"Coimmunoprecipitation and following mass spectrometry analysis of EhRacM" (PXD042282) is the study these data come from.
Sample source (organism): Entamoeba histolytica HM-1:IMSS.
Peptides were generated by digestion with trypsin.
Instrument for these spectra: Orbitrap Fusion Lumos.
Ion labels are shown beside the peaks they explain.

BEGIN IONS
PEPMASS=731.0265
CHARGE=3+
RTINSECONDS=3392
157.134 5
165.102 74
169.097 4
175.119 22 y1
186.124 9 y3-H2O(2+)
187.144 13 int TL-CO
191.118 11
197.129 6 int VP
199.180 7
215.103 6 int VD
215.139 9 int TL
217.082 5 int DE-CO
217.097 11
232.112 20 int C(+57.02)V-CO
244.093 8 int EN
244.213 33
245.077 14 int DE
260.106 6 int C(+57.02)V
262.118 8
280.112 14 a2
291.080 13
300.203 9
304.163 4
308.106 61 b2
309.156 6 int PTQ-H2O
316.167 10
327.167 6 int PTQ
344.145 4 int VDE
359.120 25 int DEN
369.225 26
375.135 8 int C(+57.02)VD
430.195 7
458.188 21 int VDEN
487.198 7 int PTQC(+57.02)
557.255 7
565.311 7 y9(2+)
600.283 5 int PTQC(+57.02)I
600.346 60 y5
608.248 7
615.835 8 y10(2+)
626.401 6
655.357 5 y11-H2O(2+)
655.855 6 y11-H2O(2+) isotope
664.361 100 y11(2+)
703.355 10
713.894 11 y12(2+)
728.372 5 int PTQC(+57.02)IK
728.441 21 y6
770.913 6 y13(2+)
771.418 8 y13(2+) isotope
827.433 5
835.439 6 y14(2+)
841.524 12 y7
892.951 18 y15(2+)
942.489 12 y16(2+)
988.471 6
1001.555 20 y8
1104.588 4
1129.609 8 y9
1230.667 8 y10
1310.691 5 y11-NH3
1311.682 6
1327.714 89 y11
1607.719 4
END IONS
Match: FC(+57.02)VDENVPTQC(+57.02)IKPNTLR
Estimated confidence: 99%
Modified residues: carbamidomethylation on C2 and carbamidomethylation on C11; Mass error: +0.7 ppm; Cleavages seen: 13 of 17; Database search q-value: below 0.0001; Order taken from the database: F1-C2, P14-L17